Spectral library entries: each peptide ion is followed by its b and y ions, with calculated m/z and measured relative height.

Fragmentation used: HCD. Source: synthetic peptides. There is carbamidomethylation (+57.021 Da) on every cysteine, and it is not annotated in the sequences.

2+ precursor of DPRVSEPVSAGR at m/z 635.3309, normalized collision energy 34
(175.119 1.6)[y1] (213.087 0.1)[b2] (232.140 0.1)[y2]
(303.178 0.1)[y3] (369.188 0.1)[b3] (390.210 0.3)[y4]
(391.196 0.1)[b7^2+] (451.241 0.1)[y9^2+] (489.278 0.1)[y5]
(519.764 0.1)[b10^2+] (529.291 0.6)[y10^2+] (577.817 100.0)[y11^2+]
(586.331 2.6)[y6] (684.331 0.1)[b6] (715.373 0.2)[y7]
(802.405 0.8)[y8] (901.474 1.1)[y9]

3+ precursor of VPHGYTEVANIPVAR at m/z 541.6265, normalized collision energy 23
(175.119 1.3)[y1] (197.128 0.6)[b2] (221.642 19.1)[y4^2+]
(246.156 1.3)[y2] (278.184 2.3)[y5^2+] (334.187 0.4)[b3]
(335.206 0.7)[y6^2+] (345.224 3.8)[y3] (370.724 1.2)[y7^2+]
(392.685 4.0)[b7^2+] (420.259 0.5)[y8^2+] (442.219 6.9)[b8^2+]
(442.277 100.0)[y4] (477.738 7.2)[b9^2+] (534.759 25.4)[b10^2+]
(554.272 0.7)[b5] (555.361 6.7)[y5] (591.301 9.7)[b11^2+]
(655.320 0.7)[b6] (669.404 15.8)[y6] (740.441 7.4)[y7]
(784.362 11.8)[b7] (839.510 0.8)[y8] (883.431 9.5)[b8]
(954.468 7.1)[b9] (1068.511 21.4)[b10] (1181.595 4.1)[b11]

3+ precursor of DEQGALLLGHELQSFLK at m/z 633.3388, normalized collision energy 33
(147.113 29.6)[y1] (245.077 86.7)[b2] (260.197 24.3)[y2]
(373.135 13.0)[b3] (407.265 8.5)[y3] (430.157 6.6)[b4]
(494.297 16.5)[y4] (501.194 4.5)[b5] (501.274 27.8)[y8^2+]
(529.785 41.4)[y9^2+] (582.288 1.5)[b11^2+] (586.327 59.2)[y10^2+]
(614.278 2.2)[b6] (622.356 12.6)[y5] (638.830 1.0)[b12^2+]
(642.869 52.5)[y11^2+] (699.411 42.6)[y12^2+] (727.362 0.8)[b7]
(734.930 17.4)[y13^2+] (735.440 36.9)[y6] (763.440 100.0)[y14^2+]
(827.470 21.2)[y15^2+] (864.483 25.9)[y7] (1001.541 17.5)[y8]
(1058.563 60.5)[y9] (1171.647 31.9)[y10] (1284.731 10.0)[y11]
(1397.815 2.2)[y12]

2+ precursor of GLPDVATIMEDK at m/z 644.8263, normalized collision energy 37
(147.113 21.8)[y1] (171.113 14.6)[b2] (262.140 56.1)[y2]
(268.166 19.3)[b3] (383.193 27.1)[b4] (391.182 30.3)[y3]
(482.261 17.4)[b5] (522.223 84.9)[y4] (553.298 2.2)[b6]
(559.774 22.7)[y10^2+] (635.307 36.6)[y5] (736.355 66.4)[y6]
(807.392 100.0)[y7] (906.460 58.0)[y8] (1021.487 71.4)[y9]
(1118.540 20.3)[y10]

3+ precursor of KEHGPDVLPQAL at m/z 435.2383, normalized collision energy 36
(132.102 100.0)[y1] (203.139 42.4)[y2] (332.656 24.0)[b6^2+]
(382.190 48.6)[b7^2+] (395.204 11.4)[b3] (438.732 52.3)[b8^2+]
(452.225 5.7)[b4] (487.259 7.3)[b9^2+] (551.288 3.2)[b10^2+]
(664.305 27.8)[b6] (763.373 65.1)[b7] (876.457 88.8)[b8]

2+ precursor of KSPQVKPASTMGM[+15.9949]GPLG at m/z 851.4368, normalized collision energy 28
(189.123 6.4)[y2] (216.134 14.6)[b2] (286.176 70.4)[y3]
(343.198 69.6)[y4] (441.246 9.8)[b4] (490.233 16.7)[y5]
(540.314 56.1)[b5] (547.254 28.9)[y6] (668.409 100.0)[b6]
(678.295 12.6)[y7] (680.342 17.5)[b13^2+] (708.852 36.3)[b14^2+]
(743.873 90.3)[y15^2+] (757.379 20.1)[b15^2+] (779.343 7.3)[y8]
(787.389 16.8)[y16^2+] (813.921 63.7)[b16^2+] (836.499 11.6)[b8]
(866.375 7.3)[y9] (923.531 8.3)[b9] (1024.579 8.9)[b10]
(1034.464 79.4)[y11] (1155.619 26.0)[b11] (1162.559 28.5)[y12]
(1212.641 12.3)[b12] (1261.628 5.7)[y13] (1359.676 11.6)[b13]
(1416.697 13.2)[b14] (1486.739 4.8)[y15]

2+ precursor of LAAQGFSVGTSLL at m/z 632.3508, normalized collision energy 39
(132.102 87.4)[y1] (185.128 100.0)[b2] (245.186 57.0)[y2]
(256.166 22.8)[b3] (384.224 12.5)[b4] (441.246 16.5)[b5]
(588.314 13.5)[b6] (675.346 16.9)[b7] (774.414 11.3)[b8]
(831.436 5.1)[b9]

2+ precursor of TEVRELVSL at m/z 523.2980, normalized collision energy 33
(132.102 41.2)[y1] (219.134 93.5)[y2] (231.098 14.6)[b2]
(308.158 4.1)[b5^2+] (318.202 1.9)[y3] (330.166 0.7)[b3]
(364.701 5.3)[b6^2+] (414.235 1.0)[b7^2+] (457.751 3.1)[b8^2+]
(486.267 4.8)[b4] (615.310 19.5)[b5] (716.430 6.1)[y6]
(728.394 81.3)[b6] (815.499 24.0)[y7] (827.462 100.0)[b7]
(914.494 28.1)[b8] (944.541 2.9)[y8]